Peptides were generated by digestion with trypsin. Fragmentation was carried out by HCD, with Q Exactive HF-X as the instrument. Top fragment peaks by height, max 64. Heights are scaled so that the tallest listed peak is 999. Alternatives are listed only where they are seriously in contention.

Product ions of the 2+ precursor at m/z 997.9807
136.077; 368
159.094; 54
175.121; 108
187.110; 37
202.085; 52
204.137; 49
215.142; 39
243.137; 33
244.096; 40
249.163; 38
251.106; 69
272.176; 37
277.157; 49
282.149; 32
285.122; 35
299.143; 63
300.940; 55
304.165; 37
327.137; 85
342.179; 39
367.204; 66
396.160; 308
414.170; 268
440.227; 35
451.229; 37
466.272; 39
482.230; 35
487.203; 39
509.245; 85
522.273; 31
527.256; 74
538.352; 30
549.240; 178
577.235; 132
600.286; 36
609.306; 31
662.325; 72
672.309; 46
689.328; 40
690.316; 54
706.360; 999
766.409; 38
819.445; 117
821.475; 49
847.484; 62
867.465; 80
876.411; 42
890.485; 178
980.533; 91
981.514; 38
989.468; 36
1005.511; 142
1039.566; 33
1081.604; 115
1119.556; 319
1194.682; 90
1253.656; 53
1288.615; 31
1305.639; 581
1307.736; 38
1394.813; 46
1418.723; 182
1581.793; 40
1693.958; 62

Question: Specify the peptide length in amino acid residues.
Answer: Residue count: 16.

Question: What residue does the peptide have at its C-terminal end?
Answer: Arginine (R)

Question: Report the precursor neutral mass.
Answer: 1993.947 Da [(m/z − 1.00728) × 2].

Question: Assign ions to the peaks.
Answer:
imm Y: 136.077
imm W: 159.094
y1: 175.121
int. YI-CO: 249.163
b2: 251.106
int. YI: 277.157
int. YY-CO: 299.143
y2: 304.165
int. YY: 327.137
b3-H2O: 396.160
b3: 414.170
int. WNDA: 487.203
y4: 522.273
int. SYYI: 527.256
a4: 549.240
b4: 577.235
y5: 609.306
a5: 662.325
b5-H2O: 672.309
y6-NH3: 689.328
b5: 690.316
y6: 706.360
y7: 819.445
b6: 876.411
y8: 890.485
prec-NH3^2: 989.468
y9: 1005.511
y10: 1119.556
y11-NH3: 1288.615
y11: 1305.639
y12: 1418.723
y13: 1581.793

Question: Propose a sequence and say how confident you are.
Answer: YSYYIWNDAIPSAFER
Certainty: very high, 99%
Looks chimeric with: NSTPTTSLLTITSNVVYGK (2+, m/z 998.55): b2 202.085, y2 204.137, y3 367.204, y4 466.272, y8 867.465, y10 1081.604, y11 1194.682, y13 1394.813, y16 1693.958